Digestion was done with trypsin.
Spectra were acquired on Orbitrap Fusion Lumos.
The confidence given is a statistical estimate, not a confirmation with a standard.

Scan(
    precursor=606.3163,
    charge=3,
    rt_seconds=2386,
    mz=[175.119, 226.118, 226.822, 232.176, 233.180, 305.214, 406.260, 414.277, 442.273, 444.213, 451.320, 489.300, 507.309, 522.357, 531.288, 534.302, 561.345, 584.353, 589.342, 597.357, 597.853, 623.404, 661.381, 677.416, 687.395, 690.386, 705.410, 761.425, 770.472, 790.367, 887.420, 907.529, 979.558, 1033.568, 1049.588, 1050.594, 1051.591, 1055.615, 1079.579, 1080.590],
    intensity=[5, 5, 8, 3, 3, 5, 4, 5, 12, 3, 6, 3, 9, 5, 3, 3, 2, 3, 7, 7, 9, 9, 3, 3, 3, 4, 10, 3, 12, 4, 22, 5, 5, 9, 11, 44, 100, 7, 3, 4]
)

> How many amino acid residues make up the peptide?
Residues: 14.

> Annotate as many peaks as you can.
175.119 y1 +R | 531.288 y4 +EIN | 790.367 y7 +GSD | 887.420 y8 +P | 444.213 y8^2 | 406.260 b1 +[TMTpro]-T | 507.309 b2 +T | 705.410 b4 +PT | 489.300 b2-H2O | 687.395 b4-H2O | 677.416 a4 | 305.214 intact tag

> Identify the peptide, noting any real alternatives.
[TMTpro]-TTPTPQPGSDEINR
Conf.: confident

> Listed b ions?
b1, b2 and b4.

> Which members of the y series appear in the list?
y1, y4, y7 and y8.